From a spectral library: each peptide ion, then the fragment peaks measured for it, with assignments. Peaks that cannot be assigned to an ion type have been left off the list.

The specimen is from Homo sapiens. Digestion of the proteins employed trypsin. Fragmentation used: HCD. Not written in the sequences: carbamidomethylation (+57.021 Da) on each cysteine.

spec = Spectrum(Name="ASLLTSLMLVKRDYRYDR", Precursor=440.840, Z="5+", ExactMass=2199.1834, ms2=[
    (131.082,3,"a2"),
    (136.076,3,"Imm-Y"),
    (159.076,3,"b2"),
    (173.128,15,"internal SL-CO"),
    (175.119,14,"y1"),
    (187.144,2,"internal LT-CO"),
    (197.128,1,"internal LT-H2O"),
    (199.180,6,"internal LL-CO"),
    (201.123,4,"internal SL"),
    (215.139,1,"internal LT"),
    (217.137,2,"internal LM-CO"),
    (227.176,2,"internal LL"),
    (245.131,1,"internal LM"),
    (254.150,6,"b3-H2O"),
    (272.161,2,"b3"),
    (377.684,2,"y5-H2O++"),
    (378.178,3,"y5-NH3++"),
    (386.690,100,"y5++"),
    (424.224,1,"y9+++"),
    (453.209,3,"y3"),
    (461.920,3,"y10+++"),
    (499.298,1,"internal VKRD"),
    (505.601,5,"y11+++"),
    (543.294,3,"y12+++"),
    (572.306,4,"y13+++"),
    (577.792,1,"y8-NH3++"),
    (598.262,7,"internal DYRY"),
    (605.989,7,"y14+++"),
    (627.326,2,"y9-NH3++"),
    (643.684,2,"y15+++"),
    (683.868,1,"y10-NH3++"),
    (684.369,2,"y10-NH3++ M+1"),
    (749.387,2,"y11-NH3++"),
    (849.449,1,"y13-NH3++")
])
Estimated confidence: fairly high, 90%

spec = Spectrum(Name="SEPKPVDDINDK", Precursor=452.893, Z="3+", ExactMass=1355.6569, ms2=[
    (102.055,9,"Imm-E"),
    (129.102,100,"y1-H2O"),
    (130.086,7,"y1-NH3"),
    (147.113,9,"y1"),
    (189.087,61,"a2"),
    (217.082,21,"b2"),
    (262.138,4,"y2"),
    (312.155,4,"internal PVD"),
    (359.155,3,"y3-NH3"),
    (376.182,12,"y3"),
    (427.182,9,"internal PVDD"),
    (458.227,9,"y8++"),
    (489.266,9,"y4"),
    (522.273,6,"y9++"),
    (540.267,3,"internal PVDDI"),
    (570.797,2,"y10++"),
    (604.293,9,"y5"),
    (701.312,3,"y6-H2O"),
    (719.319,13,"y6"),
    (818.388,5,"y7"),
    (897.428,4,"y8-H2O"),
    (915.440,60,"y8")
])
Estimated confidence: high, 99%